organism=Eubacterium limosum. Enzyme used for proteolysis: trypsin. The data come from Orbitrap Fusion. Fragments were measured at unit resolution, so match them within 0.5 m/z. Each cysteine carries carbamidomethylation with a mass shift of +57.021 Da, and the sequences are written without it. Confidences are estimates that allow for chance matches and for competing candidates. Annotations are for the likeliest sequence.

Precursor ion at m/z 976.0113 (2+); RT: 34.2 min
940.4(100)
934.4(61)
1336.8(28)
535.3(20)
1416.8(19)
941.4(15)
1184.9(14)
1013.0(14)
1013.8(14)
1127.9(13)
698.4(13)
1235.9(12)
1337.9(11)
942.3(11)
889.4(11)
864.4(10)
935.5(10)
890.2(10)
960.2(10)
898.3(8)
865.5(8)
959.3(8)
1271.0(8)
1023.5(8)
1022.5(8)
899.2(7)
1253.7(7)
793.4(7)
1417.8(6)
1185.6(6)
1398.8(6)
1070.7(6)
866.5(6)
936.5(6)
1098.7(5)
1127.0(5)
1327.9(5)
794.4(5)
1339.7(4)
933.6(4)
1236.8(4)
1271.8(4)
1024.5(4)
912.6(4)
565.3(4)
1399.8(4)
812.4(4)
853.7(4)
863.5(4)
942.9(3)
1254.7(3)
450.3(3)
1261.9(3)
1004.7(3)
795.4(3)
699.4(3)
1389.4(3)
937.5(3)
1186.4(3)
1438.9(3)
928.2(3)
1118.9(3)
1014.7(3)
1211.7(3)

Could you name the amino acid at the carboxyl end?
K, lysine.

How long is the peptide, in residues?
The peptide is 17 residues long.

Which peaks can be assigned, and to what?
535.3 y4; 698.4 y5 +Y; 912.6 y7 +TL; 1098.7 y9 +DA; 1211.7 y10 +L; 1339.7 y11 +Q; 1438.9 y12 +V; 853.7 b8; 1253.7 b12; 1416.8 b13 +Y; 793.4 y6-H2O; 1022.5 b10-NH3; 1235.9 b12-H2O; 1398.8 b13-H2O; 940.4 a9; 699.4 y5 13C; 1254.7 b12 13C; 1417.8 b13 13C

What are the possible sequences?
GNIDIVQLDATLYPQYK (99%)

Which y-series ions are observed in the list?
y4, y5, y7, y9, y10, y11 and y12.

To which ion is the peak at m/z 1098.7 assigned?
The m/z 1098.7 peak is y9, meaning the last 9 residues (DATLYPQYK), charge 1+.

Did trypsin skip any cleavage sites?
Count: 0.

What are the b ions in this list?
b8, b12 and b13.